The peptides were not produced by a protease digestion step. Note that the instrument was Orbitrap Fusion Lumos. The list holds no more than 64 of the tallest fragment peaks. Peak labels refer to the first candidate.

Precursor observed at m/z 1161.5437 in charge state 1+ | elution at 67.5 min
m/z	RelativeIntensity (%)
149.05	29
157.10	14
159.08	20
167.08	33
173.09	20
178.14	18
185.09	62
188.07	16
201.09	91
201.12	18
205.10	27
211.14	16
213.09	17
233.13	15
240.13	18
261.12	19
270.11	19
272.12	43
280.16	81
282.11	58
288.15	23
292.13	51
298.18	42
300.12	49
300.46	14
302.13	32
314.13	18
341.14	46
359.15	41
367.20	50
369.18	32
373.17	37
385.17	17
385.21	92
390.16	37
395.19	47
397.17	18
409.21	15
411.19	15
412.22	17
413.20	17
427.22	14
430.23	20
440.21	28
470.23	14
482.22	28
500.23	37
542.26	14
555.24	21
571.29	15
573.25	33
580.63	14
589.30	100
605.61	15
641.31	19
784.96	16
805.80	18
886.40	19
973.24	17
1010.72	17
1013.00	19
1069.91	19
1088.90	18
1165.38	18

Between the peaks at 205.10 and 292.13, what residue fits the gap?
Gap 87.03: serine (S), residue mass 87.03.

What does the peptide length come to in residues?
11 residues.

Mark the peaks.
205.10 y1 +W, 292.13 y2 +S, 589.30 y5 +PSL, 201.09 b2 +AE, 272.12 b3 +A, 359.15 b4 +S, 573.25 b6 +VD, 571.29 y5-18, 440.21 b5-18, 555.24 b6-18, 173.09 a2, 280.16 int(PSL-18), 282.11 int(DPS-18), 288.15 int(SLS), 298.18 int(PSL), 300.12 int(DPS), 302.13 int(SVD), 373.17 int(ASVD), 385.21 int(PSLS), 413.20 int(DPSL)

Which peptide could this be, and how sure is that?
AEASVDPSLSW (99%)

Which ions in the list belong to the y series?
y1, y2 and y5.

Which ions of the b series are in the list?
b2, b3, b4 and b6.

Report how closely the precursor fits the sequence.
Calc. m/z 1161.5422, error +1.3 ppm.

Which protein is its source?
Something about silencing protein 10 (UTP3, Q9NQZ2), residues 119 to 129.